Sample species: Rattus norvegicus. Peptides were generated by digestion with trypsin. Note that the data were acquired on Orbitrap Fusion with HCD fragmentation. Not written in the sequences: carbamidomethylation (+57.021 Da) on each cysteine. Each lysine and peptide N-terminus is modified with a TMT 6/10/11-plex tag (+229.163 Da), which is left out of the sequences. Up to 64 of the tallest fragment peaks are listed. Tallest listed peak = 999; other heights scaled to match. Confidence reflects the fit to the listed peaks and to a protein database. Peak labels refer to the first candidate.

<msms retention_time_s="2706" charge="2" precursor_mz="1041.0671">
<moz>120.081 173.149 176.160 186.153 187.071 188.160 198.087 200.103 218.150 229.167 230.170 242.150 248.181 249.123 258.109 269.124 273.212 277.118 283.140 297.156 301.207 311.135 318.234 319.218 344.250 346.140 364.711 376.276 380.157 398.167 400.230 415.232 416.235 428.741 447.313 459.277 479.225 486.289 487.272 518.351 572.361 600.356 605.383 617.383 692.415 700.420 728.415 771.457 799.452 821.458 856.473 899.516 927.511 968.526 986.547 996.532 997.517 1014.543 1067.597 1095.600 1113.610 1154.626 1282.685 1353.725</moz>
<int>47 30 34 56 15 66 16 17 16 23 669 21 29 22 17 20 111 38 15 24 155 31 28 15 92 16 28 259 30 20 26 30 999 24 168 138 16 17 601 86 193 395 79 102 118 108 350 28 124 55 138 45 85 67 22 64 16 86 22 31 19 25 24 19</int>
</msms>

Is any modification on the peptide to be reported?
Modifications to report: none.

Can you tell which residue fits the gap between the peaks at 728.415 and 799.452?
The gap comes to 71.037. The residue that fits is alanine (A), residue mass 71.037.

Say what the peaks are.
120.08 -> immonium F; 187.07 -> internal-DA; 200.10 -> internal-QA; 230.17 -> tag ion; 242.15 -> internal-LQ; 249.12 -> internal-FE-CO; 273.21 -> a1+; 277.12 -> internal-FE; 301.21 -> b1+; 376.28 -> y1+; 416.24 -> b2+; 447.31 -> y2+; 459.28 -> a3+; 487.27 -> b3+; 518.35 -> y3+; 572.36 -> a4+; 600.36 -> b4+; 605.38 -> y4+; 692.42 -> y5+; 700.42 -> a5+; 728.42 -> b5+; 771.46 -> a6+; 799.45 -> b6+; 821.46 -> y6+; 856.47 -> b7+; 899.52 -> a8+; 927.51 -> b8+; 968.53 -> y7+; 986.55 -> a9+; 996.53 -> b9-H2O+; 997.52 -> b9-NH3+; 1014.54 -> b9+; 1067.60 -> y8+; 1095.60 -> b10-H2O+; 1113.61 -> b10+; 1154.63 -> y9+; 1282.69 -> y11+; 1353.73 -> y12+

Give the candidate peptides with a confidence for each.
{"ADALQAGASVFESSAAK": "very strong, 99%"}